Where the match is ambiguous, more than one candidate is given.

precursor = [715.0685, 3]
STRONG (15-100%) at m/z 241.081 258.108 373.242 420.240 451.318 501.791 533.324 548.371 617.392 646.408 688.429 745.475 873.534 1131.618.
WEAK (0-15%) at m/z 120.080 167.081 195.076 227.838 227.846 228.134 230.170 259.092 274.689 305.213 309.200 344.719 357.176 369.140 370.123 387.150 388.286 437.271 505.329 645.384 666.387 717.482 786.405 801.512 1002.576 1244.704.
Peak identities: 451.318 -> y1; 548.371 -> y2; 274.689 -> y2^2; 786.405 -> y4; 420.240 -> b1; 533.324 -> b2; 646.408 -> b3; 745.475 -> b4; 873.534 -> b5; 1002.576 -> b6; 1131.618 -> b7; 1244.704 -> b8; 617.392 -> y3-H3PO4; 309.200 -> y3-H3PO4^2; 688.429 -> y4-H3PO4; 344.719 -> y4-H3PO4^2; 801.512 -> y5-H3PO4; 505.329 -> a2; 717.482 -> a4; 228.134 -> internal-VQ; 241.081 -> internal-EE-H2O; 258.108 -> internal-QE; 259.092 -> internal-EE; 357.176 -> internal-VQE; 369.140 -> internal-QEE-H2O; 387.150 -> internal-QEE; 305.213 -> whole tag
Plausible peptides:
- [TMTpro]-DILVQEELLAS[Phospho]PK[TMTpro] (99%)
Modifications: a TMTpro tag on the N-terminus, phosphorylation on S11 and a TMTpro tag on K13; Precursor error: +0.1 ppm; Bond coverage: 11 of 12; From protein: Chromosome alignment-maintaining phosphoprotein 1 (CHAMP1, Q96JM3); Organism: Homo sapiens; Neutral mass: 2142.184 Da; Peptide ends: one end was not made by the enzyme

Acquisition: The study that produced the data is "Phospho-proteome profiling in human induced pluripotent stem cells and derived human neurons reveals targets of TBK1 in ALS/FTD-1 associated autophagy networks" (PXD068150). The origin of the sample is Homo sapiens. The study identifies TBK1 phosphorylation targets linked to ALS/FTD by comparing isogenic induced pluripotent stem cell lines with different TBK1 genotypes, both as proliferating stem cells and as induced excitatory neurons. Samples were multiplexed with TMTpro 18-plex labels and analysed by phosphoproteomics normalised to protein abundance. Sample details: method: TMTpro 18-plex, Orbitrap HCD MS2. The proteins underwent trypsin digestion. The experiment used HCD for fragmentation.